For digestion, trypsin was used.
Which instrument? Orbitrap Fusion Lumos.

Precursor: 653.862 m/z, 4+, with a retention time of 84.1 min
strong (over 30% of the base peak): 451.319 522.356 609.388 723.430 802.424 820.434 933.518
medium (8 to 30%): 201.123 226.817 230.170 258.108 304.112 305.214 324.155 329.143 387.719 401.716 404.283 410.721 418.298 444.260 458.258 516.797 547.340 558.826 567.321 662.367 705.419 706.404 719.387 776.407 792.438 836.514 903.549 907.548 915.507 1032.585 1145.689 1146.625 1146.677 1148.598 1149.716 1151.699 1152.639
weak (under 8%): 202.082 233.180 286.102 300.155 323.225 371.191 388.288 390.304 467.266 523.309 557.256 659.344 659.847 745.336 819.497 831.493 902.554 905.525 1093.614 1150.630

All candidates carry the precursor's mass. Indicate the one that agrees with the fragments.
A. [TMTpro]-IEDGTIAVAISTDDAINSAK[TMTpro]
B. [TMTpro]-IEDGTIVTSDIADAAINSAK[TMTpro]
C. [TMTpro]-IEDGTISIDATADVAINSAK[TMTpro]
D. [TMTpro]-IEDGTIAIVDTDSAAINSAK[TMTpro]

It's B: [TMTpro]-IEDGTIVTSDIADAAINSAK[TMTpro]. b and y ions matched in the spectrum: 12 for A, 14 for B, 12 for C and 12 for D.

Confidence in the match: 99%
Annotated peaks: int. VT (201.123); int. NS (202.082); int. ADA (258.108); int. TSD-H2O (286.102); int. DIA (300.155); int. TSD (304.112); whole tag (305.214); int. ADAA (329.143); int. IADA (371.191); a1 (390.304); b1 (418.298); y1 (451.319); y2 (522.356); b2 (547.340); y3 (609.388); b3 (662.367); y4-H2O (705.419); y4-NH3 (706.404); b4 (719.387); y4 (723.430); a5 (792.438); b5-H2O (802.424); b5 (820.434); y5 (836.514); a6 (905.525); y6 (907.548); b6-H2O (915.507); b6 (933.518); b7 (1032.585); y8 (1093.614)